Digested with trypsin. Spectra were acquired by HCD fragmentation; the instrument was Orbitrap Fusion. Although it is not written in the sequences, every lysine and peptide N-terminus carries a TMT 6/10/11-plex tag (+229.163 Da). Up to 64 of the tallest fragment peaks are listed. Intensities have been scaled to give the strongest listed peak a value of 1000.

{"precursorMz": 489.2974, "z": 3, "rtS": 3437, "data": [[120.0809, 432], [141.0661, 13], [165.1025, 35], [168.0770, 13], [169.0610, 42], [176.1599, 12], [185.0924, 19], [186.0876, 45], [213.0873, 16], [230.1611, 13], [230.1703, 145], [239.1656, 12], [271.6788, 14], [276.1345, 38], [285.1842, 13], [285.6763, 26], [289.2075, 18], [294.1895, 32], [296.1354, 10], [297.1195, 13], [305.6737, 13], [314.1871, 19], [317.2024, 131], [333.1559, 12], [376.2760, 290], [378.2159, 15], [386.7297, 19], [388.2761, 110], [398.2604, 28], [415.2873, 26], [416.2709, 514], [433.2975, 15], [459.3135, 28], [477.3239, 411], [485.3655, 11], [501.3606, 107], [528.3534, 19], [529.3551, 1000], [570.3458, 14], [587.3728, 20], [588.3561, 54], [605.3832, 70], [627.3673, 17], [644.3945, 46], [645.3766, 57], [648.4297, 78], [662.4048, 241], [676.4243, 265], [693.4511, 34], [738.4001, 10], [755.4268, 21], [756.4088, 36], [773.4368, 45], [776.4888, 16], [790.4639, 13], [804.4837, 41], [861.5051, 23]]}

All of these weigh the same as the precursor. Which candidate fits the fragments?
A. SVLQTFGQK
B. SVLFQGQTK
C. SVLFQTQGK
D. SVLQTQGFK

It's B: SVLFQGQTK. Matched b and y fragment ions: 4 for A, 12 for B, 9 for C and 4 for D.

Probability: 99%
Ion assignments:
* 120.0809 = immonium F
* 186.0876 = internal QG
* 230.1611 = y2-H2O²⁺
* 230.1703 = whole tag
* 239.1656 = y2²⁺
* 276.1345 = internal FQ
* 289.2075 = a1
* 294.1895 = y3-H2O²⁺
* 317.2024 = b1
* 333.1559 = internal FQG
* 376.2760 = y1
* 386.7297 = y5-H2O²⁺
* 388.2761 = a2
* 398.2604 = b2-H2O
* 416.2709 = b2
* 459.3135 = y2-H2O
* 477.3239 = y2
* 501.3606 = a3
* 529.3551 = b3
* 587.3728 = y3-H2O
* 588.3561 = y3-NH3
* 605.3832 = y3
* 644.3945 = y4-H2O
* 645.3766 = y4-NH3
* 648.4297 = a4
* 662.4048 = y4
* 676.4243 = b4
* 773.4368 = y5-NH3
* 776.4888 = a5
* 790.4639 = y5
* 804.4837 = b5
* 861.5051 = b6